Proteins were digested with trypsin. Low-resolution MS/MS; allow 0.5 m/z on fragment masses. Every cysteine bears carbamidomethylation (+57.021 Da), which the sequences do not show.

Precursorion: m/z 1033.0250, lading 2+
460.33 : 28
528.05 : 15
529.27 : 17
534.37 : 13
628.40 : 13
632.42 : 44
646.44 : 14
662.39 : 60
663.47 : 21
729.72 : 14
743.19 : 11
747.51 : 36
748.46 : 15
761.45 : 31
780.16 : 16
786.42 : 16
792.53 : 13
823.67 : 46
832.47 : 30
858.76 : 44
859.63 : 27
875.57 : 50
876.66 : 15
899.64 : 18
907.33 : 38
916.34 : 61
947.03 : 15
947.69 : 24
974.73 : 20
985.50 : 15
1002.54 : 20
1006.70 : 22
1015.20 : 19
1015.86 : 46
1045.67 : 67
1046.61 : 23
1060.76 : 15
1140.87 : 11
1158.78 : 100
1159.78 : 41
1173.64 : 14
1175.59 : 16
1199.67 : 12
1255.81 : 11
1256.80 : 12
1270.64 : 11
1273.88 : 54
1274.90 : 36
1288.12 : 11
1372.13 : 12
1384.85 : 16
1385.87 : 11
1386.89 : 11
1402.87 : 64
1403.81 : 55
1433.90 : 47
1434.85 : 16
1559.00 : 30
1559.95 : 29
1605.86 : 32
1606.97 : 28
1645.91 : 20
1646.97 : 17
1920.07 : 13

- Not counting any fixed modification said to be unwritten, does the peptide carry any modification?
  No modifications to list.

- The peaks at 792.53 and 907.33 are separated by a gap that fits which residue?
  Between the peaks lies a gap of 114.80, matching aspartate (D), for which the residue mass is 115.03.

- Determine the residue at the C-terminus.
  K = lysine.

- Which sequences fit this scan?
  SFNASGVEDIGLKDGDSLLK
ID confidence: 0.99

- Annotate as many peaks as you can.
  {"460.33": "y4", "632.42": "y6", "646.44": "b7-NH3", "747.51": "y7", "748.46": "y7 iso1", "780.16": "y15++", "792.53": "b8", "823.67": "y16++", "875.57": "y8", "876.66": "y8 iso1", "907.33": "b9", "916.34": "y18++", "1002.54": "b10-H2O", "1045.67": "y10", "1046.61": "y10 iso1", "1158.78": "y11", "1159.78": "y11 iso1", "1173.64": "b12-NH3", "1255.81": "y12-H2O", "1256.80": "y12-NH3", "1273.88": "y12", "1274.90": "y12 iso1", "1384.85": "y13-H2O", "1385.87": "y13-H2O iso1", "1402.87": "y13", "1403.81": "y13 iso1", "1433.90": "b14", "1434.85": "b14 iso1", "1559.00": "y15", "1559.95": "y15 iso1", "1605.86": "b16", "1606.97": "b16 iso1", "1645.91": "y16", "1646.97": "y16 iso1"}